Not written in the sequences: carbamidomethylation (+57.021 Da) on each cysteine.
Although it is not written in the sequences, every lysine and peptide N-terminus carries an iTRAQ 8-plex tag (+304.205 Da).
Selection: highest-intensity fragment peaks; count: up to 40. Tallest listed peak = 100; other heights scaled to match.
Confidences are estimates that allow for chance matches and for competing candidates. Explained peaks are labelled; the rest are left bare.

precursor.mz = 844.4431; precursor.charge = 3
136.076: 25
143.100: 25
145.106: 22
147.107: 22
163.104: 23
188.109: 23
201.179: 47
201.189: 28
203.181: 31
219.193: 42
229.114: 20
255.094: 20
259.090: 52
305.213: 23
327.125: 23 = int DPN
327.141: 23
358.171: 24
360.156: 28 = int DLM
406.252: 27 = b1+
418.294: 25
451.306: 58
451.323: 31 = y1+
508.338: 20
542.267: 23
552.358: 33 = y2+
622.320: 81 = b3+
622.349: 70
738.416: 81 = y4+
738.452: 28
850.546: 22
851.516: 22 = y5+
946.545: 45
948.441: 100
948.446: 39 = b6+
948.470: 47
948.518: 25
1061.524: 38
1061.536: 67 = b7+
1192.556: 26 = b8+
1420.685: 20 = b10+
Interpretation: TTDPNDLMLDFLLGETK - high
Mods: only the fixed ones; Formula: C98[13C]14H183N25[15N]2O36S; Mass error: -14.8 ppm; Intensity explained: 33%; Bonds covered: 10 of 16; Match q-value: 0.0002; Species: Arachis hypogaea; Measured neutral mass: 2530.307 Da; Residues the ladder does not order: T2-D3, P4-D6, L9-D10, F11-L12, G14-E15

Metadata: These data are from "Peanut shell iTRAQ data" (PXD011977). The sample comes from Arachis hypogaea. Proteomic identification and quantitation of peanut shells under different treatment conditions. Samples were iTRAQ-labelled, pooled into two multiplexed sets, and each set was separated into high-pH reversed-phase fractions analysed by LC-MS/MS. The sample: run type: fraction series; material: shell; extract: high-pH reversed-phase peptide fraction; itraq channels: mixed treatment conditions. Proteolysis: trypsin. Mass spectrometer used: TripleTOF 5600.